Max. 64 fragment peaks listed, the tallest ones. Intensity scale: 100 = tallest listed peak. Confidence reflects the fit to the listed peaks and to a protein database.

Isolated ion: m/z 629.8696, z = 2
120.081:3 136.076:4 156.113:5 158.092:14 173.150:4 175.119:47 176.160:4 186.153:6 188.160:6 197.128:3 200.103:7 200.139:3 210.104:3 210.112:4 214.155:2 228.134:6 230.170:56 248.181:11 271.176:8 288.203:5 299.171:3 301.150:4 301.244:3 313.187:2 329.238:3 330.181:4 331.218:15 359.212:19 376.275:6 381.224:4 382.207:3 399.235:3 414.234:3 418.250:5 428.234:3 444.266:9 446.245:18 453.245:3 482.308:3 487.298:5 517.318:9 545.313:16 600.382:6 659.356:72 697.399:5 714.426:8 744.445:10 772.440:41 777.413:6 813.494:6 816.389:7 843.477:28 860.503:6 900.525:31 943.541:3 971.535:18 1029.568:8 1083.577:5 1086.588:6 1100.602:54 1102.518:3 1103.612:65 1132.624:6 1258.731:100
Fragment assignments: y1 175.119, y2 288.203, y4 487.298, y5 600.382, y6 714.426, y7 813.494, y8 900.525, b1 359.212, b2 446.245, b3 545.313, b4 659.356, b5 772.440, b6 843.477, b7 971.535, y1-NH3 158.092, y2-NH3 271.176, y3-NH3 399.235, y6-NH3 697.399, b2-H2O 428.234, a1 331.218, a2 418.250, a3 517.318, a5 744.445, a7 943.541, parent 1258.731, int AQ 200.103, int NL-CO 200.139, int NL 228.134, int NLA 299.171, int SVN 301.150, int LAQ 313.187, int SVNL 414.234, cleaved tag 230.170
First choice: (+229.16)-ESVNLAQIR - very strong, 99%
Monoisotopic mass: 1257.7244 Da
Error: +0.2 ppm
Bond coverage: 8 of 8
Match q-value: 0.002
Measured neutral mass: 1257.725 Da

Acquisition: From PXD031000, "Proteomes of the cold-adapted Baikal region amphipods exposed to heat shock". Recorded for this sample: organism: Eulimnogammarus cyaneus; material: whole body; mixed conditions: heat shock (24.6 °C, 24 h), control 6 °C before and after exposition, pooled reference. The proteins underwent trypsin digestion. Spectrometer: Q Exactive. The peak lists were processed by MaxQuant, which moves fragments of known charge to their 1+ m/z.